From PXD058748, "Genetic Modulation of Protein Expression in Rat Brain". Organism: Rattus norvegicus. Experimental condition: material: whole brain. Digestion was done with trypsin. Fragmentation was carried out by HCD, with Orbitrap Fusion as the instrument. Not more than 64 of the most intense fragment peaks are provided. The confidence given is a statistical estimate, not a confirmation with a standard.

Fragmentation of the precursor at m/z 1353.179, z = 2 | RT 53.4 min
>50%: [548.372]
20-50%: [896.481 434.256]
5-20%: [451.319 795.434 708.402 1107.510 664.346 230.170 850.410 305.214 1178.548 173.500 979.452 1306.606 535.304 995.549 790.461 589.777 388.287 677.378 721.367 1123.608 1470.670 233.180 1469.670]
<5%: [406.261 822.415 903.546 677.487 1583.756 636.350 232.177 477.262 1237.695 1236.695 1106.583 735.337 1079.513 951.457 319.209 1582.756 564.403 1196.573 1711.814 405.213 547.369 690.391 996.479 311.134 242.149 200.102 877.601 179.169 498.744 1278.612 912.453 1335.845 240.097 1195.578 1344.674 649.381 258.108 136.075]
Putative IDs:
1) [TMTpro]-ETEGEEQAQYLQVTSC[Carbamidomethyl]PK[TMTpro] - secure, 99%
Modifications: a TMTpro tag on the N-terminus, carbamidomethylation on C16 and a TMTpro tag on K18; Theoretical neutral mass: 2704.3511 Da; Source protein: Potassium voltage-gated channel subfamily A member 2 (Kcna2, P63142)
Assigned peaks: Imm-Y 136.075; int QA 200.102; int EQ-H2O 240.097; int LQ 242.149; int EQ 258.108; whole tag 305.214; int QYL 405.213; a1 406.261; b1 434.256; y1 451.319; b2 535.304; y2 548.372; a3 636.350; b3 664.346; y3-H2O 690.391; y3 708.402; b4 721.367; y4 795.434; a5 822.415; b5 850.410; y5 896.481; a6 951.457; b6 979.452; y6 995.549; a7 1079.513; y7-NH3 1106.583; b7 1107.510; y7 1123.608; b8 1178.548; y8 1236.695; y8 isotope 1237.695; a9 1278.612; b9 1306.606; precursor-NH3²⁺ 1344.674; b10 1469.670; b10 isotope 1470.670; b11 1582.756; b11 isotope 1583.756